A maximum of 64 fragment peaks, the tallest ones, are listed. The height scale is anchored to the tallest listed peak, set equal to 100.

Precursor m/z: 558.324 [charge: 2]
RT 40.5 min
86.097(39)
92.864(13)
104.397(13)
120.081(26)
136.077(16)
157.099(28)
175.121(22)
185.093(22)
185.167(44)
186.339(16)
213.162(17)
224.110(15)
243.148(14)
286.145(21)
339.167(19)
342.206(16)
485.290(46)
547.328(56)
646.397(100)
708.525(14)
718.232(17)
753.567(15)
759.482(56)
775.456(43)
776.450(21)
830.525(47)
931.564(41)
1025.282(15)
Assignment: SPTALVSVSVR
Assignment confidence: 99%
Could also be: none in contention
Matched intensity: 63% | Bond coverage: 6 of 10 | Measured neutral mass: 1114.633 Da | Order not fixed by the main ion series: S1-P2, S7-V10
What each peak is: 646.397 y6; 547.328 y5; 759.482 y7; 830.525 y8; 185.167 LV-CO internal; 931.564 y9; 86.097 immonium L/I; 157.099 a2; 185.093 b2; 175.121 y1; 286.145 b3; 339.167 b4-H2O; 213.162 LV internal

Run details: The material is from Arabidopsis thaliana. Sample details: material: seedlings; time: 1 week old; genotype: wild type; treatment: GFP-Trap pull-down; extract: GFP-Trap immunoprecipitate, on-bead digest. The protease used was trypsin. For these measurements the instrument was Orbitrap Eclipse and fragmentation was done by HCD.